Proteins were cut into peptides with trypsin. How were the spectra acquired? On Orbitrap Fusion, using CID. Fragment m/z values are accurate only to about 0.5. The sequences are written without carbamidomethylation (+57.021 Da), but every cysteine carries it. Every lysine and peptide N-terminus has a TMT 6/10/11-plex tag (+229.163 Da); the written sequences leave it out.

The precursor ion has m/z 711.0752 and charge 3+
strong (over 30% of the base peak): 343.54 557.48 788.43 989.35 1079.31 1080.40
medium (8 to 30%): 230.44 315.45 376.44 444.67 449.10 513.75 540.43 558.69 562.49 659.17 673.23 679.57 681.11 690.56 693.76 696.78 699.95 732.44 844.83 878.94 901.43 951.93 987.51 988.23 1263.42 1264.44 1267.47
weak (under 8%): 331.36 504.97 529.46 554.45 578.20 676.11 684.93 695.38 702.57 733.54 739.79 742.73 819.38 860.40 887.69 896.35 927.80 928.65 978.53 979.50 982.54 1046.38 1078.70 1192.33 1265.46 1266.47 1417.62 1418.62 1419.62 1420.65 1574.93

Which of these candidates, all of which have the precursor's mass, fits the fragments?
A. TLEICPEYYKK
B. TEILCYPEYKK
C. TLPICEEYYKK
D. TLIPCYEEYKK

The peptide is TLIPCYEEYKK (D).

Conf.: 0.99
Identified fragments:
| m/z | ion |
|---|---|
| 376.44 | y1 |
| 449.10 | y3^2 |
| 513.75 | y4^2 |
| 578.20 | y5^2 |
| 739.79 | y7^2 |
| 1574.93 | y8 |
| 844.83 | y9^2 |
| 901.43 | y10^2 |
| 331.36 | b1 |
| 444.67 | b2 |
| 557.48 | b3 |
| 699.95 | b9^2 |
| 878.94 | b10^2 |
| 529.46 | a3 |